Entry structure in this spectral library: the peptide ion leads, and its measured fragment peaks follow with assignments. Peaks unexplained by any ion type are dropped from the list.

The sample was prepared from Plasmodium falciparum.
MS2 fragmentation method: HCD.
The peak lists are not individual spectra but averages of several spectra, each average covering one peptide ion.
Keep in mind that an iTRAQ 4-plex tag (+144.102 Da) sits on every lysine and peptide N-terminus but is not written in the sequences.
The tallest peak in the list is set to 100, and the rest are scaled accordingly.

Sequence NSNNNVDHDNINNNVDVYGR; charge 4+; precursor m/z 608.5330
110.0713 [80] = imm H
136.0758 [68] = imm Y
145.1082 [26] = cleaved tag
158.0926 [21] = y1-NH3
175.1195 [41] = y1
184.0724 [18] = SN-H2O internal
187.1083 [20] = VD-CO internal
200.1402 [12] = NI-CO internal
202.0830 [9] = SN internal
215.1030 [13] = VD internal
215.1142 [21] = y2-NH3
228.1348 [10] = NI internal
229.0939 [27] = NN internal
230.0780 [18] = DN internal
232.1413 [23] = y2
253.0941 [24] = DH internal
259.1532 [20] = b1
367.1382 [9] = HDN internal
368.1212 [10] = DHD internal
378.1787 [30] = y3-NH3
395.2056 [69] = y3
460.2301 [17] = b3
482.1658 [10] = DHDN internal
494.2745 [92] = y4
520.2403 [14] = b8++
568.7464 [9] = b9-H2O++
569.2424 [14] = b9-NH3++
574.2717 [26] = b4
577.7537 [62] = b9++
625.7708 [10] = b10-H2O++
626.2622 [30] = b10-NH3++
634.7756 [100] = b10++
688.3158 [35] = b5
691.3179 [24] = b11++
708.3711 [27] = y6
739.8286 [10] = b12-NH3++
748.3391 [22] = b12++
787.3844 [20] = b6
796.8503 [9] = b13-NH3++
822.4178 [8] = y7
902.4132 [28] = b7
Probability: 99%

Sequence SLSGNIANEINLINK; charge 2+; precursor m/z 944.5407
145.1086 [21] = cleaved tag
204.1456 [5] = a1
232.1410 [7] = b1
244.0926 [11] = NE internal
291.2148 [51] = y1
345.2251 [6] = b2
387.2461 [5] = y2-H2O
388.2310 [23] = y2-NH3
405.2577 [56] = y2
414.2460 [13] = b3-H2O
432.2573 [5] = b3
471.2682 [6] = b4-H2O
489.2788 [8] = b4
518.3418 [32] = y3
575.3267 [14] = a5
585.3114 [7] = b5-H2O
603.3215 [100] = b5
631.4260 [18] = y4
688.4103 [12] = a6
716.4063 [36] = b6
745.4692 [19] = y5
787.4432 [14] = b7
858.5535 [9] = y6
901.4882 [65] = b8
936.0278 [11] = parent-NH3++
1030.5269 [6] = b9
Probability: 99%

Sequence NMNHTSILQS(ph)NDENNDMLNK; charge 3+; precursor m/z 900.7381
110.0715 [42] = imm H
145.1089 [31] = cleaved tag
226.0828 [9] = EN-H2O internal
229.0939 [23] = NN internal
230.0774 [16] = ND internal
244.0937 [10] = EN internal
259.1525 [17] = b1
291.2156 [100] = y1
321.1518 [9] = b4++
371.6756 [7] = b5++
388.2317 [18] = y2-NH3
405.2593 [66] = y2
406.1867 [26] = b6-H2O++
415.1924 [11] = b6++
462.7288 [15] = b7-H2O++
471.7349 [9] = b7++
504.2356 [19] = b3
518.3441 [31] = y3
613.3014 [10] = a4
641.2969 [15] = b4
649.3852 [24] = y4
741.3519 [6] = b12-H3PO4++
742.3465 [7] = b5
764.4113 [8] = y5
811.3702 [11] = b6-H2O
829.3816 [7] = b6
924.4566 [10] = b7-H2O
942.4610 [8] = b7
992.4962 [8] = y7
1055.5463 [7] = b8
Probability: 98%

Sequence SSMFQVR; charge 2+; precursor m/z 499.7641
145.1083 [25] = cleaved tag
158.0924 [20] = y1-NH3
175.1192 [18] = y1
232.1402 [8] = b1
274.1878 [9] = y2
319.1732 [14] = b2
385.2200 [5] = y3-NH3
402.2466 [26] = y3
422.2193 [19] = a3
432.2036 [11] = b3-H2O
450.2146 [28] = b3
490.7595 [23] = parent-H2O++
532.2875 [9] = y4-NH3
549.3151 [46] = y4
569.2878 [26] = a4
597.2826 [55] = b4
680.3564 [29] = y5
725.3420 [47] = b5
767.3879 [100] = y6
824.4095 [13] = b6
Probability: 99%